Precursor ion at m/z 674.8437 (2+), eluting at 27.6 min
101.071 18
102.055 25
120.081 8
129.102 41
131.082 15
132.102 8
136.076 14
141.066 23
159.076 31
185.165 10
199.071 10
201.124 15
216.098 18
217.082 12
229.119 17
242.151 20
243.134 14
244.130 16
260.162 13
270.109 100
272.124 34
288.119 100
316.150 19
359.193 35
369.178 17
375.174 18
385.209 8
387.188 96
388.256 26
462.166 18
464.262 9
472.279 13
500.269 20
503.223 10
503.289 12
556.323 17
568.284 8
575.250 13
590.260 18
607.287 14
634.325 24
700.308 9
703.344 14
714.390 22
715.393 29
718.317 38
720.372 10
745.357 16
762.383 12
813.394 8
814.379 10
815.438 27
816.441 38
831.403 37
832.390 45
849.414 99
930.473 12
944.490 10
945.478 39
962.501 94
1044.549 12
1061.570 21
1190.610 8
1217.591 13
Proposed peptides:
#1 ASEVISQMDKQL 0.99
Formula: C56H97N15O21S; Calculated mass: 1347.6704 Da; Precursor mass error: +1.8 ppm; Bond coverage: 9 of 11; Protein match: Aerotolerance-related exported protein (Celly_1145, F0RFM5); Protein positions: 581-592; Measured neutral mass: 1347.673 Da
Peak identities:
- Imm-Q, 101.071
- Imm-E, 102.055
- a2, 131.082
- y1, 132.102
- b2-H2O, 141.066
- b2, 159.076
- int(SE-H2O), 199.071
- int(IS), 201.124
- int(SQ), 216.098
- int(SE), 217.082
- int(EV), 229.119
- y2-H2O, 242.151
- y2-NH3, 243.134
- int(DK), 244.130
- y2, 260.162
- b3-H2O, 270.109
- b3, 288.119
- int(SEV), 316.150
- a4, 359.193
- b4-H2O, 369.178
- b4, 387.188
- y3, 388.256
- int(SQMD), 462.166
- a5, 472.279
- b5, 500.269
- y5, 634.325
- y6-NH3, 745.357
- y6, 762.383
- y7-H2O, 831.403
- y7-NH3, 832.390
- y7, 849.414
- y8-H2O, 944.490
- y8-NH3, 945.478
- y8, 962.501
- y9-NH3, 1044.549
- y9, 1061.570
- y10, 1190.610
- b11, 1217.591
Likely interfering peptide: GDVIFTGTPAGVGR, charge 2, m/z 673.86; its peaks: b3 272.124, b4 385.209, y6 556.323, y8 714.390, y9 815.438

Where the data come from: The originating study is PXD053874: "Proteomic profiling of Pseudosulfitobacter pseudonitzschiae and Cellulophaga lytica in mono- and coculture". Species listed for the study: Cellulophaga lytica and Pseudosulfitobacter pseudonitzschiae. Sample details: material: cells from agar colonies; medium: RMAR agar (1.2% agar). The proteins underwent trypsin digestion. Fragmentation was carried out by HCD, with Orbitrap Exploris 480 as the instrument.